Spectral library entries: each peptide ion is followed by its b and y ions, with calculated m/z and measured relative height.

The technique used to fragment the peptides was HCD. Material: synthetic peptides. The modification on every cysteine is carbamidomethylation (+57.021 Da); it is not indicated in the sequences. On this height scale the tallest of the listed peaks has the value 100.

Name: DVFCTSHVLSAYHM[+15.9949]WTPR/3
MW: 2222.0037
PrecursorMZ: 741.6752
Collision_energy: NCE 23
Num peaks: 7
215.10 50 b2
706.33 25 y5
757.37 25 y12^2
800.89 50 y13^2
851.41 75 y14^2
931.43 100 y15^2
1004.96 100 y16^2

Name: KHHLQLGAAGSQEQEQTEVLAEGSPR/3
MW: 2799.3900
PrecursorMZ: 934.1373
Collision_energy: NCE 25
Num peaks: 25
266.16 17 b2
272.17 33 y2
416.23 67 y4
545.27 50 y5
614.83 17 b12^2
616.30 100 y6
679.35 50 b13^2
729.39 83 y7
743.38 67 b14^2
757.45 17 b6
807.90 83 b15^2
828.46 50 y8
871.93 83 b16^2
885.51 17 b8
922.46 83 b17^2
956.54 17 b9
957.50 50 y9
986.98 67 b18^2
1036.51 100 b19^2
1058.55 83 y10
1093.05 67 b20^2
1128.57 33 b21^2
1186.61 50 y11
1193.09 33 b22^2
1315.65 50 y12

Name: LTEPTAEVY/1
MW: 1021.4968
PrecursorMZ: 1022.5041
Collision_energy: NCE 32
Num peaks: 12
182.08 20 y1
215.14 25 b2
281.15 50 y2
344.18 25 b3
410.19 10 y3
481.23 5 y4
542.28 10 b5
582.28 10 y5
613.32 45 b6
679.33 100 y6
742.36 35 b7
841.43 10 b8

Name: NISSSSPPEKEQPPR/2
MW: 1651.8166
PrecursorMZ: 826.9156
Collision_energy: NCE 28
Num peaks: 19
228.13 37 b2
315.17 7 b3
369.22 30 y3
497.28 12 y4
539.29 52 y9^2
576.26 9 b6
582.80 10 y10^2
626.33 13 y5
669.84 14 y12^2
713.35 55 y13^2
754.42 8 y6
980.52 16 y8
1077.57 100 y9
1156.55 4 b11
1164.60 22 y10
1251.63 17 y11
1284.61 19 b12
1338.66 16 y12
1425.70 38 y13

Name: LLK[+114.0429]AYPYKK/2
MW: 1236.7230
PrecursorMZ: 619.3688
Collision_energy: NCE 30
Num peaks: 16
147.11 34 y1
227.18 22 b2
275.21 23 y2
438.27 7 y3
469.31 53 b3
506.28 92 y7^2
535.32 83 y4
540.35 13 b4
562.83 76 y8^2
698.39 52 y5
703.41 32 b5
769.42 100 y6
963.53 10 b7
1011.56 100 y7
1091.62 5 b8
1124.65 13 y8

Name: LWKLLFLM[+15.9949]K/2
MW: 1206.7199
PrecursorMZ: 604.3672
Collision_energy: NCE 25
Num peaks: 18
147.11 17 y1
294.15 16 y2
300.17 91 b2
407.23 15 y3
428.27 17 b3
454.79 54 y7^2
531.31 5 b8^2
541.35 29 b4
547.83 53 y8^2
554.30 35 y4
654.43 21 b5
667.38 47 y5
780.47 84 y6
801.50 12 b6
908.56 100 y7
914.59 6 b7
1061.62 7 b8
1094.64 9 y8

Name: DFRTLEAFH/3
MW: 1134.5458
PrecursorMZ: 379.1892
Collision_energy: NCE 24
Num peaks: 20
156.08 100 y1
187.59 2 y3^2
210.11 2 b3^2
260.63 7 b4^2
263.10 5 b2
303.15 25 y2
308.66 2 y5^2
317.17 2 b5^2
359.18 2 y6^2
374.18 45 y3
381.69 2 b6^2
419.20 14 b3
437.23 62 y7^2
503.22 64 y4
510.77 24 y8^2
520.25 47 b4
616.31 6 y5
633.34 24 b5
717.36 1 y6
762.38 4 b6